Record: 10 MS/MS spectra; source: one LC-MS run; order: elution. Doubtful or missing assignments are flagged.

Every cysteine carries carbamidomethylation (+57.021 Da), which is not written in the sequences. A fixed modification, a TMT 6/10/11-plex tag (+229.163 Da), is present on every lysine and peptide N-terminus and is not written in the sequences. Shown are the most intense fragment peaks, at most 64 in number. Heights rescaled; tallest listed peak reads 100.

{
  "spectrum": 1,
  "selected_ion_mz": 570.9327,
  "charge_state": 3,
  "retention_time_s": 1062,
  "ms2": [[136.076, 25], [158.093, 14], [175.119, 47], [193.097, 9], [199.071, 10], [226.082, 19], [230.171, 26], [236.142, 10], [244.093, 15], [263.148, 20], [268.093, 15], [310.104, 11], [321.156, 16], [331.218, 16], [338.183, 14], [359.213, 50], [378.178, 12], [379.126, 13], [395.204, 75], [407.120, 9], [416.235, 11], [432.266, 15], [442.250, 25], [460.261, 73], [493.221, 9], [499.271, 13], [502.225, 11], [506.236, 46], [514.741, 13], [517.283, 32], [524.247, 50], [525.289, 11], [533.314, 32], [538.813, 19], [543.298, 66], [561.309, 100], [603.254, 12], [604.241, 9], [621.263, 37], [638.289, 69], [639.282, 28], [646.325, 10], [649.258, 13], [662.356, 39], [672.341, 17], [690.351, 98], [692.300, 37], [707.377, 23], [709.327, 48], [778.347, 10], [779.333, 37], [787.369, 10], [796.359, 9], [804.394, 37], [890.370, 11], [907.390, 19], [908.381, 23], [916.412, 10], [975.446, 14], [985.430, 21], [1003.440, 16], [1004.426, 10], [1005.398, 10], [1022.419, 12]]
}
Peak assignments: 175.119 is y1; 338.183 is y2; 395.204 is y3; 524.247 is y4; 638.289 is y5; 709.327 is y6; 796.359 is y7; 907.390 is y8; 359.213 is b1; 460.261 is b2; 561.309 is b3; 690.351 is b4; 804.394 is b5; 158.093 is y1-17; 321.156 is y2-17; 378.178 is y3-17; 506.236 is y4-18; 621.263 is y5-17; 692.300 is y6-17; 778.347 is y7-18; 779.333 is y7-17; 890.370 is y8-17; 442.250 is b2-18; 543.298 is b3-18; 672.341 is b4-18; 787.369 is b5-17; 985.430 is b7-17; 331.218 is a1; 432.266 is a2; 533.314 is a3; 662.356 is a4; 199.071 is E(-18.01)S internal; 226.082 is NE(-18.01) internal; 244.093 is EN internal; 136.076 is Imm-Y; 230.171 is whole tag
Assignment: ETTENE(-18.01)SANEGYR (prob. 0.60); alternatively ETTENES(-18.01)ANEGYR (prob. 0.30)
The doubt is over which residue is modified.

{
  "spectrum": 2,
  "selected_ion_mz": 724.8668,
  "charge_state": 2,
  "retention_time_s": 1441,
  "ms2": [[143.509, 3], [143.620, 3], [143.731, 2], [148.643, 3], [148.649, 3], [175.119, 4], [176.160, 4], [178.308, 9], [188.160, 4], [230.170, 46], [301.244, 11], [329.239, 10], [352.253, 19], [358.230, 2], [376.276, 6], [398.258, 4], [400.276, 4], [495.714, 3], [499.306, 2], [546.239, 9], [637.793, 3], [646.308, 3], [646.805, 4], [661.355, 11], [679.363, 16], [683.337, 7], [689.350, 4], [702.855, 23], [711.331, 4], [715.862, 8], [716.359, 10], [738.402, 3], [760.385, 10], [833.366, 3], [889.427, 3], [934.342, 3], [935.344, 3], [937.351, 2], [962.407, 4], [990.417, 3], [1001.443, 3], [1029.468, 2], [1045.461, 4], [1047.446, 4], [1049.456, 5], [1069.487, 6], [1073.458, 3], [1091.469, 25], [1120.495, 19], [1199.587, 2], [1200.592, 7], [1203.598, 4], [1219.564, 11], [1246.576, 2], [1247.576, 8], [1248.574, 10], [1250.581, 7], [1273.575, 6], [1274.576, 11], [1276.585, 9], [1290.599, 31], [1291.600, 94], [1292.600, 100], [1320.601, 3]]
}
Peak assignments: 376.276 is y1; 738.402 is y4; 889.427 is y5; 1049.456 is y6; 1120.495 is y7; 329.239 is b1; 400.276 is b2; 711.331 is b4; 1073.458 is b7; 301.244 is a1; 683.337 is a4; 1045.461 is a7; 715.862 is parent-18^2; 716.359 is parent-17^2; 230.170 is whole tag
Assignment: VACETCTK with a sodium ion in place of a proton (+21.982 Da) (unlocalised) (prob. 0.40)

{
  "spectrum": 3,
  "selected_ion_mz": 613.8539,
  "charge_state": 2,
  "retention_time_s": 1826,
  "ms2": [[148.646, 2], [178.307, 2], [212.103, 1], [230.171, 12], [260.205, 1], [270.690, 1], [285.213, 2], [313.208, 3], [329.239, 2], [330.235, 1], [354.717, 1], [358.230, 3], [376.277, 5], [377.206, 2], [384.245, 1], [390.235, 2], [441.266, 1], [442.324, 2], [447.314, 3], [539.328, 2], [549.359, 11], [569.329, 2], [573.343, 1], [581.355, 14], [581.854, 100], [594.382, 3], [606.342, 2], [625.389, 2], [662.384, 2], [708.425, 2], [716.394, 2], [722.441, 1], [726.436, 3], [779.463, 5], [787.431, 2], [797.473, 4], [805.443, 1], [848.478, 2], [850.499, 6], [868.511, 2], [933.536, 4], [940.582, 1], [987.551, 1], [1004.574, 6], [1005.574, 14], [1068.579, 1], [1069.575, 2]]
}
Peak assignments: 376.277 is y1; 447.314 is y2; 594.382 is y3; 722.441 is y4; 779.463 is y5; 390.235 is y5^2; 850.499 is y6; 377.206 is b1; 384.245 is b2-64; 441.266 is b3-64; 569.329 is b4-64; 716.394 is b5-64; 787.431 is b6-64; 581.854 is parent-64^2; 230.171 is whole tag
Assignment: M(+15.99)AGQFAK (prob. 0.90)

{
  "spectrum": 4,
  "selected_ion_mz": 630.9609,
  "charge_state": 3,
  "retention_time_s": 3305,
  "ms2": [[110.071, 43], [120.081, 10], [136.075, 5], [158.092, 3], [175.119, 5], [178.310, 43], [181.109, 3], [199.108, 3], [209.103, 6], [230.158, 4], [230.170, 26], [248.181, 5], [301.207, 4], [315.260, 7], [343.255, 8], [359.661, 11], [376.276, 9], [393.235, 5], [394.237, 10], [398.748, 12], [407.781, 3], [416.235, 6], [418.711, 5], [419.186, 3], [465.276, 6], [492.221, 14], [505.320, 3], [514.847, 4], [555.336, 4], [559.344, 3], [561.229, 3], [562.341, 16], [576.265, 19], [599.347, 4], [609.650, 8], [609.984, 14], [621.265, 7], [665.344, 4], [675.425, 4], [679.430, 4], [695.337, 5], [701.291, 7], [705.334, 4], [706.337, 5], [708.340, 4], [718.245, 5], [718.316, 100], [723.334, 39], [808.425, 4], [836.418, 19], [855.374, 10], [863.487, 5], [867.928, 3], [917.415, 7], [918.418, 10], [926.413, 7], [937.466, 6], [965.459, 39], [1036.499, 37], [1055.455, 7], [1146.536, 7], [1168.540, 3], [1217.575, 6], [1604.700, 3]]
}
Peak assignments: 175.119 is y1; 492.221 is y4; 621.265 is y5; 718.316 is y6; 359.661 is y6^2; 855.374 is y7; 926.413 is y8; 1055.455 is y9; 1168.540 is y10; 301.207 is b1; 416.235 is b2; 576.265 is b3; 723.334 is b4; 836.418 is b5; 965.459 is b6; 1036.499 is b7; 158.092 is y1-17; 701.291 is y6-17; 419.186 is y7-18^2; 695.337 is a4; 808.425 is a5; 937.466 is a6; 181.109 is AH-28 internal; 209.103 is AH internal; 110.071 is Imm-H; 120.081 is Imm-F; 136.075 is Imm-Y; 230.170 is whole tag
Assignment: ADCFIEAHPEYD(-18.01)GR (prob. 0.85)

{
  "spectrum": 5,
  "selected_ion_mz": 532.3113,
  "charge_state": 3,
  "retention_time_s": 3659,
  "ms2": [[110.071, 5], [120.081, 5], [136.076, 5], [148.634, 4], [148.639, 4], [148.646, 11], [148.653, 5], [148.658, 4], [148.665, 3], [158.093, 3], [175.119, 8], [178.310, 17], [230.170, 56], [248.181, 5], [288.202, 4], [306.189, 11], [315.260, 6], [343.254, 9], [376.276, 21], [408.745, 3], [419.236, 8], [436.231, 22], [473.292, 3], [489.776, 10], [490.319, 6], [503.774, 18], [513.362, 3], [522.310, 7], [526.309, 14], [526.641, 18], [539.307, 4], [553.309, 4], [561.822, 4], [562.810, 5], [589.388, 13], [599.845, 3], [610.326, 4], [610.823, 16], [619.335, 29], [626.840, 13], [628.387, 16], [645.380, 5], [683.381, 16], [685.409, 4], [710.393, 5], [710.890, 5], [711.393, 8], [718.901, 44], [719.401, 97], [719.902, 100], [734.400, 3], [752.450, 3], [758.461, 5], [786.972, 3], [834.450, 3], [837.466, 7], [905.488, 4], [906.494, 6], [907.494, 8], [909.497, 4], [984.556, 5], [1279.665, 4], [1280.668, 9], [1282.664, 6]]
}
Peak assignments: 376.276 is y1; 490.319 is y2; 589.388 is y3; 837.466 is y5; 419.236 is y5^2; 562.810 is y8^2; 626.840 is y9^2; 343.254 is b1; 645.380 is b4; 758.461 is b5; 473.292 is y2-17; 315.260 is a1; 526.309 is parent-18^3; 526.641 is parent-17^3; 230.170 is whole tag
Assignment: LQSSIPEVNK plus a sodium ion in place of a proton (+21.982 Da), site not determined (prob. 0.45); alternatively LQSSLPEVNK and a sodium ion in place of a proton (+21.982 Da), position not fixed by the fragments (prob. 0.45)
The I/L forms fit the peaks equally well.

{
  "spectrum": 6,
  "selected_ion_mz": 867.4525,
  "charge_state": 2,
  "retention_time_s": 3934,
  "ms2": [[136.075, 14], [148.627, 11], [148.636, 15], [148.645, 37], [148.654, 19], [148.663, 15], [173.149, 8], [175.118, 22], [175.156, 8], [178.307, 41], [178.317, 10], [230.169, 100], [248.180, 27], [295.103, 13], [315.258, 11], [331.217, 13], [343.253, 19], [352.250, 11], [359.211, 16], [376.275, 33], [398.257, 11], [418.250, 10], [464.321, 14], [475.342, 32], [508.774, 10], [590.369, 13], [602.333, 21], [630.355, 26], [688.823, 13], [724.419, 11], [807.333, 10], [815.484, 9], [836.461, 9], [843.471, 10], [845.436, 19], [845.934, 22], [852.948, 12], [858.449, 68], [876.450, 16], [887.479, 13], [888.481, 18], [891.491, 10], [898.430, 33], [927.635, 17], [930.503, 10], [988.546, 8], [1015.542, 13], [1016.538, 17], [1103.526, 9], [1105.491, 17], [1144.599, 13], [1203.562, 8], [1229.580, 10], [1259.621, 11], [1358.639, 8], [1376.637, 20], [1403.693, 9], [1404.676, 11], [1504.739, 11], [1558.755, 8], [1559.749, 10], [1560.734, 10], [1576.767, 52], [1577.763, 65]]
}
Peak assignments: 376.275 is y1; 836.461 is y5; 1203.562 is y8; 1403.693 is y10; 331.217 is b1; 418.250 is b2; 898.430 is b6; 1229.580 is b9; 1358.639 is b10; 858.449 is parent-18^2; 230.169 is whole tag
Assignment: TSLTEDFSPEK plus a sodium ion in place of a proton (+21.982 Da), site not determined (prob. 0.45)

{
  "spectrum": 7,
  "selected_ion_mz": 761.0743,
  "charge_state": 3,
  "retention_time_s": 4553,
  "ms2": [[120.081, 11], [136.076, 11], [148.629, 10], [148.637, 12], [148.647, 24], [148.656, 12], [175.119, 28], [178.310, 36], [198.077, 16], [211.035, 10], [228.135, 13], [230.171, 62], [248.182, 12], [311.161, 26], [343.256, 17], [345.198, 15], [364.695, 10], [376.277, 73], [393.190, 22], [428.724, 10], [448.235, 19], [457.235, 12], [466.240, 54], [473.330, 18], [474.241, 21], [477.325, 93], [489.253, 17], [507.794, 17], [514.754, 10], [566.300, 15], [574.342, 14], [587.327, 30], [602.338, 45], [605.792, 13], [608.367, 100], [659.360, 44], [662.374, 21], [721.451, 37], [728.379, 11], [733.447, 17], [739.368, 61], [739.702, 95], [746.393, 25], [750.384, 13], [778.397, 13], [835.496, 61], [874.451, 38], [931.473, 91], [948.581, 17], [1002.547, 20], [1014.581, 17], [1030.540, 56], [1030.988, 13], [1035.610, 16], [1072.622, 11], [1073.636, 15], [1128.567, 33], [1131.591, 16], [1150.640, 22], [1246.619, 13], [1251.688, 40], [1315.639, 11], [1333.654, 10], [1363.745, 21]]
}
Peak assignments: 376.277 is y1; 477.325 is y2; 608.367 is y3; 721.451 is y4; 835.496 is y5; 948.581 is y6; 1035.610 is y7; 1150.640 is y8; 1251.688 is y9; 345.198 is b1; 489.253 is b3; 602.338 is b4; 659.360 is b5; 746.393 is b6; 874.451 is b7; 931.473 is b8; 1030.540 is b9; 1131.591 is b10; 1246.619 is b11; 1333.654 is b12; 728.379 is b6-18; 1315.639 is b12-18; 574.342 is a4; 1002.547 is a9; 228.135 is IN internal; 230.171 is whole tag
Assignment: DSGIGSQGVTN(+0.98)SINLMTK (prob. 0.99)

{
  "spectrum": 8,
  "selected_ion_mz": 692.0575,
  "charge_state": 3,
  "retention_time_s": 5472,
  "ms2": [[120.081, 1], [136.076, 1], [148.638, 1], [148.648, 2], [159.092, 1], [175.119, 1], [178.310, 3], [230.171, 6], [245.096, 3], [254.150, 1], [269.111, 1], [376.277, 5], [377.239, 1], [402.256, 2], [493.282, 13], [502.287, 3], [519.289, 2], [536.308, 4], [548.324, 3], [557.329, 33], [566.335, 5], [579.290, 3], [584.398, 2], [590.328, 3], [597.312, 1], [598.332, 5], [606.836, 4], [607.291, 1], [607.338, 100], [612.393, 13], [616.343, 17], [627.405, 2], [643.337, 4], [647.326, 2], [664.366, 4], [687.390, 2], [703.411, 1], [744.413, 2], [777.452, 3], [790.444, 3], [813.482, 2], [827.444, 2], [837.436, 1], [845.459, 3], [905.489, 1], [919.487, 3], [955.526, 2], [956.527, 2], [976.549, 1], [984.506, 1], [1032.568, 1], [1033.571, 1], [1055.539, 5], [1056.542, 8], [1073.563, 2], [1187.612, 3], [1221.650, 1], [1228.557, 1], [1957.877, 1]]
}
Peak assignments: 175.119 is y1; 519.289 is y5; 590.328 is y6; 703.411 is y7; 790.444 is y8; 919.487 is y9; 1032.568 is y10; 402.256 is b2; 612.393 is b4; 584.398 is a4; 230.171 is whole tag; 1033.571 is y10+i
Assignment: ATPLPM(+15.99)SPLESLASSAVR selected as M+2 (prob. 0.85)

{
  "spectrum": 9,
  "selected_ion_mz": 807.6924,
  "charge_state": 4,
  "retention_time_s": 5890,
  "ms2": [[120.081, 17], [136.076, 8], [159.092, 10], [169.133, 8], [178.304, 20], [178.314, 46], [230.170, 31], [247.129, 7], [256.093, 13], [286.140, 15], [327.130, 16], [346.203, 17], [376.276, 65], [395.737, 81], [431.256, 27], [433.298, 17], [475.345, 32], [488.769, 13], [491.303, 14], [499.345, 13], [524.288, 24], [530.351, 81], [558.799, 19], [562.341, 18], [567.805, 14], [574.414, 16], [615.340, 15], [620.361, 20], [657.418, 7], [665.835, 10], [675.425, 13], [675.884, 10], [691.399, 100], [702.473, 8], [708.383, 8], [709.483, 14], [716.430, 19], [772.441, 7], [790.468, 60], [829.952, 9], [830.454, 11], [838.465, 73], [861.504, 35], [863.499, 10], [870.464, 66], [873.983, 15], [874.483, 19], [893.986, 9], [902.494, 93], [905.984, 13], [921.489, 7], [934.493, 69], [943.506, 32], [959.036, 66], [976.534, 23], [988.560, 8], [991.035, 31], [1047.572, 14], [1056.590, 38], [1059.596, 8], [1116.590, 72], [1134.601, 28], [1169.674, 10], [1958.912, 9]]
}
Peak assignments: 376.276 is y1; 475.345 is y2; 574.414 is y3; 702.473 is y4; 870.464 is y13^2; 905.984 is y14^2; 934.493 is y15^2; 991.035 is y16^2; 620.361 is b4; 691.399 is b5; 790.468 is b6; 861.504 is b7; 976.534 is b8; 1047.572 is b9; 1134.601 is b10; 838.465 is y13-64^2; 873.983 is y14-64^2; 902.494 is y15-64^2; 959.036 is y16-64^2; 1116.590 is b10-18; 286.140 is VAD internal; 120.081 is Imm-F; 230.170 is whole tag; 874.483 is y14-64^2+i
Assignment: GVSFAVADASILGAPVESM(+15.99)TLNQQVVK and a sodium ion in place of a proton (+21.982 Da), position not fixed by the fragments (prob. 0.85)

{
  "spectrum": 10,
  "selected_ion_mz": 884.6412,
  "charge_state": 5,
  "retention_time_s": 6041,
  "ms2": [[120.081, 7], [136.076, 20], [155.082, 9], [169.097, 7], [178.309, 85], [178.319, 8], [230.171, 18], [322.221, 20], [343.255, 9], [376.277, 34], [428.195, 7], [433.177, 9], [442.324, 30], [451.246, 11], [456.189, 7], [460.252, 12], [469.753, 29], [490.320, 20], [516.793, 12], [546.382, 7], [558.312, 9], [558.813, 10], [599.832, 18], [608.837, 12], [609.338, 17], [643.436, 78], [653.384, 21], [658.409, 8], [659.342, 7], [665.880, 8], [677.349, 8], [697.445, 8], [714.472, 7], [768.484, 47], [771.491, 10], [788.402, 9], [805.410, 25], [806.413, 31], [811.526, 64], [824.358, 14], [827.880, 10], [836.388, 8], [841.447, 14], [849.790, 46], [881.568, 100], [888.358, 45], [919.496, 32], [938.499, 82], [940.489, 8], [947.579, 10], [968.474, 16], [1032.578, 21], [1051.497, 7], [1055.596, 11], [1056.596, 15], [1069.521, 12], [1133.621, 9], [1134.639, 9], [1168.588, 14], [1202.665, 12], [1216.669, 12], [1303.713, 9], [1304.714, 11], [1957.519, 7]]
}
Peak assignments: 376.277 is y1; 490.320 is y2; 653.384 is y3; 841.447 is y5; 938.499 is y6; 469.753 is y6^2; 677.349 is b5; 805.410 is b6; 968.474 is b7; 1069.521 is b8; 1168.588 is b9; 659.342 is b5-18; 136.076 is Imm-Y; 230.171 is whole tag; 806.413 is b6+i
Assignment: MGGTTQYTVNNQM(+15.99)VNATLMNIADNPTNVQLPGMYNK selected as M+1 (prob. 0.75); alternatively MGGTTQYTVNNQMVNATLM(+15.99)NIADNPTNVQLPGMYNK selected as M+1 (prob. 0.05)
The doubt is over which residue is modified.

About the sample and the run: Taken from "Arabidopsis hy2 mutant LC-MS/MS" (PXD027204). Taxonomy: Arabidopsis thaliana. The sample: strain: Col-4; material: seedlings; genotype: wild type; medium: half-strength Murashige and Skoog, 1% sucrose, agar; fraction: 5. Enzymatic digestion was performed using trypsin. Instrument and fragmentation method: Orbitrap Fusion Lumos, HCD.